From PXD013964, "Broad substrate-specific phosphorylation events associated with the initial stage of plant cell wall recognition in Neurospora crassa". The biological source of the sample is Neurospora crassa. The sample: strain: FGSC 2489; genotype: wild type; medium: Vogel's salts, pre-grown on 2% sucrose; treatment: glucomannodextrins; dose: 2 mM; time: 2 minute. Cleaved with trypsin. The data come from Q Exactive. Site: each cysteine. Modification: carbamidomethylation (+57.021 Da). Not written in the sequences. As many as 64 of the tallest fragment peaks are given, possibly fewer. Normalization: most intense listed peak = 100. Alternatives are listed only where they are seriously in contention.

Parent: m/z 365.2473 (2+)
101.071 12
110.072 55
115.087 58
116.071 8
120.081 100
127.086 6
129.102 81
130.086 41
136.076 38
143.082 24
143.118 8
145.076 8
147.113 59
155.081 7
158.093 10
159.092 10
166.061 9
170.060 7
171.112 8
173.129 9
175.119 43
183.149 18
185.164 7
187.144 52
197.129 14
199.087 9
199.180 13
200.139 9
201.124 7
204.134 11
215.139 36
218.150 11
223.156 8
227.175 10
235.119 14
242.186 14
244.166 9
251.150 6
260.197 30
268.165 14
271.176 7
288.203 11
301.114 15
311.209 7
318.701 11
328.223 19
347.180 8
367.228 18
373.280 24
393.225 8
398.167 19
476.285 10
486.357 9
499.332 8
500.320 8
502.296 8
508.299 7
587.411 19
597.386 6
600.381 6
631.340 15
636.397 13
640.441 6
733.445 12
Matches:
- AATILLK, 99%
PTMs: none; Calculated monoisotopic mass: 728.4796 Da; Matched intensity: 33%; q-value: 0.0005; Source protein: 6-phosphofructo-2-kinase (NCU01728, V5INJ7); Residues: 347-353
Explained peaks: 147.113 y1 | 260.197 y2 | 373.280 y3 | 486.357 y4 | 587.411 y5 | 143.082 b2 | 129.102 y1-18 | 130.086 y1-17 | 242.186 y2-18 | 640.441 y6-18 | 115.087 a2 | 328.223 internal TIL